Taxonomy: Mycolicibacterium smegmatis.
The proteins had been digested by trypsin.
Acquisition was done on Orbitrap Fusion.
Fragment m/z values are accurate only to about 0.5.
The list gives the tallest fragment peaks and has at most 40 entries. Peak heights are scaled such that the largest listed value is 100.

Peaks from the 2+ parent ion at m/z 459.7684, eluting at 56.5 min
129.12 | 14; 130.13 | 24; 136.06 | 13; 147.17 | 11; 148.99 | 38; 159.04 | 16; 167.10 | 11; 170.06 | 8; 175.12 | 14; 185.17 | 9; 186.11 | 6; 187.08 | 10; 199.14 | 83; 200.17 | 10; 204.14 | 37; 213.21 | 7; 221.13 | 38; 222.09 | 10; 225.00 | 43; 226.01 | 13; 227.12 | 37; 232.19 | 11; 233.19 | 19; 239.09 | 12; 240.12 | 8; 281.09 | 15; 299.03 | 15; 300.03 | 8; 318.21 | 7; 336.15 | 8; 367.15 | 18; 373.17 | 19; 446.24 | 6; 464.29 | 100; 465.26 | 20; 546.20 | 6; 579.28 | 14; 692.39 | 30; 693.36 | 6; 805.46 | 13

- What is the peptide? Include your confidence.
  LLLDPYGK
Estimated probability: 99%

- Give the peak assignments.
  129.12 [y1-H2O], 130.13 [y1-NH3], 136.06 [Y immonium], 147.17 [y1], 187.08 [y2-NH3], 199.14 [a2], 204.14 [y2], 227.12 [b2], 367.15 [y3], 446.24 [y4-H2O], 464.29 [y4], 465.26 [y4 M+1], 579.28 [y5], 692.39 [y6], 693.36 [y6 M+1], 805.46 [y7]

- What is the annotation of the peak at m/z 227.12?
  mz=227.12; ion=b2; description=the first 2 residues (LL), charge 1+

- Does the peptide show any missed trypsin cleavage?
  The peptide contains none.

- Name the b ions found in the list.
  b2.